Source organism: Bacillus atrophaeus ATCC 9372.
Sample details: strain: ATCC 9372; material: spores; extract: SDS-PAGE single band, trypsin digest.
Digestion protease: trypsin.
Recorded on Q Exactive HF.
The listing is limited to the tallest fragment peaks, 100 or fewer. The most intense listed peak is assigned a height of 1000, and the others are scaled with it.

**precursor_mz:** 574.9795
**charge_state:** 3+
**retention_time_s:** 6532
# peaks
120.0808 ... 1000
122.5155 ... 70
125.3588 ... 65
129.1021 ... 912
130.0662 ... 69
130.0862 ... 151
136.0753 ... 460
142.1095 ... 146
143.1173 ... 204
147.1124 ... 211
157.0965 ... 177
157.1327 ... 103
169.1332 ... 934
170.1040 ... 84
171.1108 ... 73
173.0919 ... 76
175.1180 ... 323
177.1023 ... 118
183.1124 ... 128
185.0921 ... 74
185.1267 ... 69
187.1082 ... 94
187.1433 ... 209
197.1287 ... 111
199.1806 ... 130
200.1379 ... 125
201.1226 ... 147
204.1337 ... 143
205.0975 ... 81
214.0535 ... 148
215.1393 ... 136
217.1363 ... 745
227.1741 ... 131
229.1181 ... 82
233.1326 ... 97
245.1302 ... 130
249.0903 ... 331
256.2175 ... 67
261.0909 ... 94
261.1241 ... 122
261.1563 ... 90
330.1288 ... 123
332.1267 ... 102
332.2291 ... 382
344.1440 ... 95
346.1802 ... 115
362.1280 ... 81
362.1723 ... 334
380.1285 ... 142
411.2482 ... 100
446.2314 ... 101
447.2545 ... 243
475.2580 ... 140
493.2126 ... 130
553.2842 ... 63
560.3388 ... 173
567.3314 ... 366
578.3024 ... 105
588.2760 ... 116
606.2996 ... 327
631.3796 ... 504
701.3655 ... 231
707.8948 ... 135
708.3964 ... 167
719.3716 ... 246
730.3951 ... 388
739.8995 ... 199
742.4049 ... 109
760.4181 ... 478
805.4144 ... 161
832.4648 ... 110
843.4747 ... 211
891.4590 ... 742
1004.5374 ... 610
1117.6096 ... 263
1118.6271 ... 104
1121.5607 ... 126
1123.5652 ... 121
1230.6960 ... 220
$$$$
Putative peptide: IMTM[+15.9949]LLIMEALDKGK (95%)
PTMs: oxidation on M4; Formula: C75H135N17O22S3; Calculated monoisotopic mass: 1721.9130 Da; Explained intensity: 58%; Bonds covered: 14 of 14; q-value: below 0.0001; Species: Bacillus atrophaeus; Measured neutral mass: 1721.917 Da; Residues whose order the peaks leave open: none
Peak labels:
129.1021 y1-H2O
130.0862 y1-NH3
147.1124 y1
157.1327 int. AL-CO
185.1267 int. AL
187.1082 y2-NH3
199.1806 int. LL-CO
201.1226 int. LD-CO
204.1337 y2
217.1363 a2
227.1741 int. LL
229.1181 int. LD
233.1326 int. M[+15.9949]L-CO
245.1302 b2
249.0903 int. TM[+15.9949]
261.0909 int. ME
261.1241 int. M[+15.9949]L
332.1267 int. MEA
332.2291 y3
346.1802 b3
362.1723 int. TM[+15.9949]L
380.1285 int. MTM[+15.9949]
446.2314 y8++
447.2545 y4
475.2580 int. TM[+15.9949]LL
493.2126 b4
560.3388 y5
578.3024 a5
606.2996 b5
631.3796 y6
701.3655 b6-H2O
719.3716 b6
739.8995 y13++
742.4049 y7-H2O
760.4181 y7
805.4144 y14++
832.4648 b7
891.4590 y8
1004.5374 y9
1117.6096 y10
1230.6960 y11